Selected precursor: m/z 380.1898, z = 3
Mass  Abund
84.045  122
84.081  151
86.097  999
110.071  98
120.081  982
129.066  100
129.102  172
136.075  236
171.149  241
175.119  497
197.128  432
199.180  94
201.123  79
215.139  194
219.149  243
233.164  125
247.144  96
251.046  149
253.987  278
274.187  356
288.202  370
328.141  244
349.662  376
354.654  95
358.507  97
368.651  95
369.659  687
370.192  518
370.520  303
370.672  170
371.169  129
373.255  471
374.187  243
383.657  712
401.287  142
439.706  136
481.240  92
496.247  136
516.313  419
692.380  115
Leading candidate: FIGPSPEVVR with a calcium ion in place of two protons (+37.947 Da) (unlocalised), probability 90%
Observed mass: 1137.548 Da
Peak identities: y1 at 175.119; y2 at 274.187; y3 at 373.255; y8++ at 439.706; y9++ at 496.247; a2 at 233.164; parent-H2O+++ at 374.187; imm. L/I at 86.097; imm. F at 120.081

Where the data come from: Species in the dataset: Homo sapiens and Mus musculus. The protease here was trypsin. Instrument for these spectra: Q Exactive.